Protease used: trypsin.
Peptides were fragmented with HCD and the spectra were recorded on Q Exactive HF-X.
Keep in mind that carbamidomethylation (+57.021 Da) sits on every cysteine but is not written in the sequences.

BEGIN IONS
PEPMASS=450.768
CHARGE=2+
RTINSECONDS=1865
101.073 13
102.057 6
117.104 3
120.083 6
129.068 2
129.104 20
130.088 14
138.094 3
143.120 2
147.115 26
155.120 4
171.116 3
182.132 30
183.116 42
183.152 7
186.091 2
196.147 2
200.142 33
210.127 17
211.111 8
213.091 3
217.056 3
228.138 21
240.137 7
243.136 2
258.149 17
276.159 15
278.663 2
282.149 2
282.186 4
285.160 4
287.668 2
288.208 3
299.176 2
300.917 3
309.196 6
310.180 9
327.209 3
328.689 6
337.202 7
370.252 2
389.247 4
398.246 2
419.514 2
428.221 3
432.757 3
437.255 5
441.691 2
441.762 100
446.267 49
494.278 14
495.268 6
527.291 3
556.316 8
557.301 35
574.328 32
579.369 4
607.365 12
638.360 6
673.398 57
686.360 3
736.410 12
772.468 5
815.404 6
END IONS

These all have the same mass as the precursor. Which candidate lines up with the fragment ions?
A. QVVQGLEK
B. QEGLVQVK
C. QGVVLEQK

Final answer: A, QVVQGLEK.

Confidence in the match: 99%
Assigned peaks:
147.115 → y1
276.159 → y2
389.247 → y3
446.267 → y4
574.328 → y5
287.668 → y5²⁺
673.398 → y6
337.202 → y6²⁺
772.468 → y7
228.138 → b2
327.209 → b3
129.104 → y1-H2O
130.088 → y1-NH3
258.149 → y2-H2O
556.316 → y5-H2O
557.301 → y5-NH3
278.663 → y5-H2O²⁺
328.689 → y6-NH3²⁺
210.127 → b2-H2O
211.111 → b2-NH3
309.196 → b3-H2O
310.180 → b3-NH3
437.255 → b4-H2O
494.278 → b5-H2O
495.268 → b5-NH3
607.365 → b6-H2O
736.410 → b7-H2O
101.073 → a1
200.142 → a2
441.762 → p-H2O²⁺
143.120 → int GL-CO
171.116 → int GL
186.091 → int QG
243.136 → int LE
285.160 → int VQG
299.176 → int QGL
398.246 → int VQGL
428.221 → int QGLE
102.057 → Imm-E